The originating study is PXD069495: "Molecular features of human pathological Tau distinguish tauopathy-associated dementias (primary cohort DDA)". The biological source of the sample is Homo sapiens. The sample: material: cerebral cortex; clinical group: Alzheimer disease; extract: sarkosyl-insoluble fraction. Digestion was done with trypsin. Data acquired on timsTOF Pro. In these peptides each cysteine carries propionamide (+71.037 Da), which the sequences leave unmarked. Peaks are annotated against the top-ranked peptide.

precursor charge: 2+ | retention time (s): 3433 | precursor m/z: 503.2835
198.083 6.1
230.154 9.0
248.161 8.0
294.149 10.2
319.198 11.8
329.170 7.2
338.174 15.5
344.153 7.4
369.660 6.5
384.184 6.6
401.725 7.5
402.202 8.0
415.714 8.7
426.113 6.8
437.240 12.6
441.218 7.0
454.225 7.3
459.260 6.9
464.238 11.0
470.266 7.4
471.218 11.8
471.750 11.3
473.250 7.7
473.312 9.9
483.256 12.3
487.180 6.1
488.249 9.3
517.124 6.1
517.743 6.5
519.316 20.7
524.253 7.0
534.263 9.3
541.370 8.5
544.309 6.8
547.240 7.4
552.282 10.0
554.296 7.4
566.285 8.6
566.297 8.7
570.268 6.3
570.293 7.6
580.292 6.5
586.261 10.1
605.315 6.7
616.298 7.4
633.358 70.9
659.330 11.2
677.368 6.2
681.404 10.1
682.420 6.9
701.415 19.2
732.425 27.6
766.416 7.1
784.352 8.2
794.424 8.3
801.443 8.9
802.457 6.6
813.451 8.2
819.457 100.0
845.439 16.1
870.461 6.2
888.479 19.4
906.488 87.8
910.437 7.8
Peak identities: y2 = 248.16, y3 = 319.20, int. SVNT = 402.20, y5 = 519.32, b6-H2O = 570.29, y6 = 633.36, y7 = 732.43, y8-H2O = 801.44, y8 = 819.46, y9-H2O = 888.48, y9 = 906.49
Ranked matches:
- VSSVNTVATK | 99%
Mods: none | Formula: C42H76N12O16 | Monoisotopic mass: 1004.5502 Da | Mass error: +2.2 ppm | Explained intensity: 45% | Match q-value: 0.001 | Protein: Gamma-synuclein (SNCG, O76070) | Species: Homo sapiens | Observed mass: 1004.552 Da | Termini: one end was not made by the enzyme